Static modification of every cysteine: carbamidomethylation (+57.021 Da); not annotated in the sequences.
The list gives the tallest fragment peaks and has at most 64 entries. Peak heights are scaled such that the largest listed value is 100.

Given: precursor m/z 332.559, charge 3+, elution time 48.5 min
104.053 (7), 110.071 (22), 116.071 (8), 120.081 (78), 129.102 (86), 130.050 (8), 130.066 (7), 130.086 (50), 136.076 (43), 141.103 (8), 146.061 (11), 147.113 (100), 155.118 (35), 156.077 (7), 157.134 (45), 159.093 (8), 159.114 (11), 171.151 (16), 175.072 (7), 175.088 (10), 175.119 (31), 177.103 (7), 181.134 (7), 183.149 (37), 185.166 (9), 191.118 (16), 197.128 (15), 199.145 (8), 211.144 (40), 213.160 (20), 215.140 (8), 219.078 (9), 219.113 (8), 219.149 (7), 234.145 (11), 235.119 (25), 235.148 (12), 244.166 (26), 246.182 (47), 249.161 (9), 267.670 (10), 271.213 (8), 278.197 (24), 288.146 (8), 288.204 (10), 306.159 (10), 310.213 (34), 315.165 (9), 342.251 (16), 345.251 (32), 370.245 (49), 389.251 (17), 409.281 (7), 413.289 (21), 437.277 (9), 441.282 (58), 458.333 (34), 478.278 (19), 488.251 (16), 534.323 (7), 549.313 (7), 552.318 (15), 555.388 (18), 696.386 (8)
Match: KVAAAPLVVK
Certainty: confident, 99%
Lower-ranked matches: none in contention
Monoisotopic mass: 994.6539 Da
Explained intensity: 46%
Bonds covered: 6 of 9
Protein: 60S ribosomal protein L7a (RpL7A, Q5UAT3)
Protein positions: 13-22
Taxon: Bombyx mori
Order taken from the database: K1-A4
Annotation:
104.053 7 ?
110.071 22 ?
116.071 8 ?
120.081 78 ?
129.102 86 y1-H2O
130.050 8 ?
130.066 7 ?
130.086 50 y1-NH3
136.076 43 ?
141.103 8 b3-H2O^2
146.061 11 ?
147.113 100 y1
155.118 35 ?
156.077 7 ?
157.134 45 ?
159.093 8 ?
159.114 11 ?
171.151 16 ?
175.072 7 ?
175.088 10 ?
175.119 31 ?
177.103 7 ?
181.134 7 ?
183.149 37 ?
185.166 9 ?
191.118 16 ?
197.128 15 ?
199.145 8 ?
211.144 40 b2-NH3
213.160 20 ?
215.140 8 ?
219.078 9 ?
219.113 8 ?
219.149 7 ?
234.145 11 ?
235.119 25 ?
235.148 12 ?
244.166 26 ?
246.182 47 y2
249.161 9 ?
267.670 10 ?
271.213 8 a3
278.197 24 y5^2
288.146 8 ?
288.204 10 ?
306.159 10 ?
310.213 34 int PLV
315.165 9 ?
342.251 16 a4
345.251 32 y3
370.245 49 b4
389.251 17 ?
409.281 7 int PLVV
413.289 21 a5
437.277 9 ?
441.282 58 b5
458.333 34 y4
478.278 19 ?
488.251 16 ?
534.323 7 ?
549.313 7 ?
552.318 15 ?
555.388 18 y5
696.386 8 ?

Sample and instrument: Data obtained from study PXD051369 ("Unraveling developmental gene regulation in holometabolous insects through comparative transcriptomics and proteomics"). This one is from Bombyx mori. Sample conditions: material: whole animal; time: egg, freshly laid (white); stage: egg. Cleaved with trypsin. Instrument: Orbitrap Exploris 480 (fragmentation by HCD).